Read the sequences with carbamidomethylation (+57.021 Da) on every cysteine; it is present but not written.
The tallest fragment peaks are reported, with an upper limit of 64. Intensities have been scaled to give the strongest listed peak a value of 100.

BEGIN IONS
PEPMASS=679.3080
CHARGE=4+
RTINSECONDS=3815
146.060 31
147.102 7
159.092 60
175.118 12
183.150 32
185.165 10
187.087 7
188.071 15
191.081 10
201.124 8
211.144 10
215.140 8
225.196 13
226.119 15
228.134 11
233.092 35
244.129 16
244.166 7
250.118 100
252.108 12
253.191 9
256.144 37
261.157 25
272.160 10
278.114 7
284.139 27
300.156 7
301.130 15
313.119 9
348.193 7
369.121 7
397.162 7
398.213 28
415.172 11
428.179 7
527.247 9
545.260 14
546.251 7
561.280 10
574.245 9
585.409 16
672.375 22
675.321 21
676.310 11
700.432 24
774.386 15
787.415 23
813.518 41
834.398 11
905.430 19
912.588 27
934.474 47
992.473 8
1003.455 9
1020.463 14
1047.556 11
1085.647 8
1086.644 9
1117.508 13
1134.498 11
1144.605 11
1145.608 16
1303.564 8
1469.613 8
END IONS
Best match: NYPWGDGDKTLFWNDMVNYHNK [good, 90%]
Molecular formula: C124H168N32O36S; Calculated mass: 2713.2020 Da; Mass error: +0.3 ppm; Bonds covered: 9 of 21; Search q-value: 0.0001; Precursor neutral mass: 2713.203 Da; Order taken from the database: N1-Y2, P3-T10, L11-N14, N21-K22
Interpreted peaks:
- 159.092: imm(W)
- 244.129: y(2)-NH3
- 250.118: a(2)
- 261.157: y(2)
- 278.114: b(2)
- 398.213: y(3)
- 415.172: internal NYH
- 561.280: y(4)
- 675.321: y(5)
- 774.386: y(6)
- 905.430: y(7)
- 1020.463: y(8)
- 1134.498: b(10)
- 1303.564: y(10)-NH3

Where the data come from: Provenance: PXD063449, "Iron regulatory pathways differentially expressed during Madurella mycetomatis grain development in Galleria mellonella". The specimen is from Madurella mycetomatis. Experimental condition: strain: MM55; material: mycelia; treatment: iron limitation; time: 7 days; medium: iron-deplete yeast nitrogen base with glucose and glutamine, pH 6.5; extract: SDS lysate, FASP tryptic digest. Cleaved with trypsin. Instrument and fragmentation method: Q Exactive, HCD.